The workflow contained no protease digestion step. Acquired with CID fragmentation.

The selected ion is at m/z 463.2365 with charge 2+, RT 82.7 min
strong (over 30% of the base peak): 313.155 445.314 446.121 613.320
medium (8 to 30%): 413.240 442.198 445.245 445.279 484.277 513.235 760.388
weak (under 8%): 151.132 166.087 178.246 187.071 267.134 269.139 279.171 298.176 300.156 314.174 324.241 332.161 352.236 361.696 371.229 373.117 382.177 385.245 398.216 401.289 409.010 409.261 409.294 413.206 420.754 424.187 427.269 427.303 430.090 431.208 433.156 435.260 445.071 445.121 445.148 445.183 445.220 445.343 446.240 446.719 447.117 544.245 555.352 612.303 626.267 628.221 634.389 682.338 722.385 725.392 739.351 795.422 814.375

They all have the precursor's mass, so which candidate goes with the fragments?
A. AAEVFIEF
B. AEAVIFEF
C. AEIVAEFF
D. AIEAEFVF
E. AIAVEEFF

(C)
Matching the b and y ions to the spectrum gives 2 for A, 5 for B, 11 for C, 4 for D and 6 for E.

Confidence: 99%
Matched peaks:
- 166.087: y1
- 313.155: y2
- 442.198: y3
- 513.235: y4
- 612.303: y5
- 725.392: y6
- 314.174: b3
- 413.240: b4
- 484.277: b5
- 613.320: b6
- 760.388: b7
- 424.187: y3-H2O
- 385.245: a4
- 300.156: int VAE